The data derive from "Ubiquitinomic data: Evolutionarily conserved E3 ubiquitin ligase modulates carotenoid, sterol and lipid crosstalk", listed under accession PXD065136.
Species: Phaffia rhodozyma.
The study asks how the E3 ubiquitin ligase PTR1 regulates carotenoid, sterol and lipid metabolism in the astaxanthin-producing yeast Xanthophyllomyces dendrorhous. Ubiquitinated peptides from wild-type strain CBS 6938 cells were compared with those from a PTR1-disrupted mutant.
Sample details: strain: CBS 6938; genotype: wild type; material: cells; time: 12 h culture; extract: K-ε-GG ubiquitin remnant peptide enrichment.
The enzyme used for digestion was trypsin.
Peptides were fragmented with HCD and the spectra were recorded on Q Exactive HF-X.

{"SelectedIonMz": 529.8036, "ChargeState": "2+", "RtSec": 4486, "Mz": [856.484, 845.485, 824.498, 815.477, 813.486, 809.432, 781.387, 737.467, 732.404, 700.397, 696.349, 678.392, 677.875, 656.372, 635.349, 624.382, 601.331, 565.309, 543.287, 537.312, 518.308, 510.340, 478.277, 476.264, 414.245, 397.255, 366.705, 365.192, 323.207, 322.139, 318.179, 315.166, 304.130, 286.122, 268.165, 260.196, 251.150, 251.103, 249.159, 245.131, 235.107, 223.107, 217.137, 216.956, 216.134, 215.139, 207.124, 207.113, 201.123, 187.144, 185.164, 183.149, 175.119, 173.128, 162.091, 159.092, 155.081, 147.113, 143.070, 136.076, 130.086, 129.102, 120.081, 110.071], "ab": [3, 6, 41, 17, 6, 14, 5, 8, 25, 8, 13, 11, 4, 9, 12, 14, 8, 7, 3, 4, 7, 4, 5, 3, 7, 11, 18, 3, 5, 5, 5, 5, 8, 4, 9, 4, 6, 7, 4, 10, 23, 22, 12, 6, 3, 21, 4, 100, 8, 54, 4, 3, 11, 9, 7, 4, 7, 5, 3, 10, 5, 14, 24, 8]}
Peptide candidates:
* SFSLNLHLK, high
Modified residues: none
Precursor error: +0.6 ppm
Matched intensity: 40%
Neutral mass: 1057.593 Da
Fragment annotation:
| m/z | ion |
|---|---|
| 147.113 | y1 |
| 260.196 | y2 |
| 397.255 | y3 |
| 510.340 | y4 |
| 624.382 | y5 |
| 737.467 | y6 |
| 824.498 | y7 |
| 235.107 | b2 |
| 322.139 | b3 |
| 129.102 | y1-H2O |
| 130.086 | y1-NH3 |
| 304.130 | b3-H2O |
| 207.113 | a2 |
| 315.166 | SLN internal |
| 365.192 | NLH internal |
| 478.277 | LNLH internal |
| 110.071 | imm H |
| 120.081 | imm F |